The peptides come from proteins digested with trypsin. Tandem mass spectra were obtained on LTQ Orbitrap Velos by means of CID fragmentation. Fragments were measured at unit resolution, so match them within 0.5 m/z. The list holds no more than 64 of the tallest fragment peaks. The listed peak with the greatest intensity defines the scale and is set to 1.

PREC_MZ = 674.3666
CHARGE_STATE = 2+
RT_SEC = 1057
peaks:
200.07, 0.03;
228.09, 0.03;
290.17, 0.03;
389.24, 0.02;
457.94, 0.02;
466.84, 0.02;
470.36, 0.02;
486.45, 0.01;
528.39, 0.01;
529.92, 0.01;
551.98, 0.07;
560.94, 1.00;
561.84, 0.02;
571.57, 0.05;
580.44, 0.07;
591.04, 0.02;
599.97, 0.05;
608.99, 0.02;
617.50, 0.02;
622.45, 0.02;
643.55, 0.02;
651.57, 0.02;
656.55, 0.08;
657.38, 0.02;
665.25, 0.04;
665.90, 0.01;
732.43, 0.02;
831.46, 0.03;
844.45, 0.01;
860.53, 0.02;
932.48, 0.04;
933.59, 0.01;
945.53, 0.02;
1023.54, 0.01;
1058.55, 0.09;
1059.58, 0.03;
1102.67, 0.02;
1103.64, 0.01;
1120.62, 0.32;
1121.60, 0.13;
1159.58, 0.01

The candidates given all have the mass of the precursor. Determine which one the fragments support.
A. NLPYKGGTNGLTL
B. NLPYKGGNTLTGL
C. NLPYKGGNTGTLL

B - NLPYKGGNTLTGL. Compare the matched b and y ions: 10 for A, 15 for B and 12 for C.

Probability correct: 0.99
Fragment assignments:
y3 +TGL	290.17
y11	1120.62
y11^2	560.94
y12^2 +L	617.50
b2 +NL	228.09
b8	844.45
b9 +T	945.53
b10 +L	1058.55
b11 +T	1159.58
b11^2	580.44
y11-H2O	1102.67
y11-H2O^2	551.98
a2	200.07
parent-H2O^2	665.25
b10 isotope	1059.58
y11 isotope	1121.60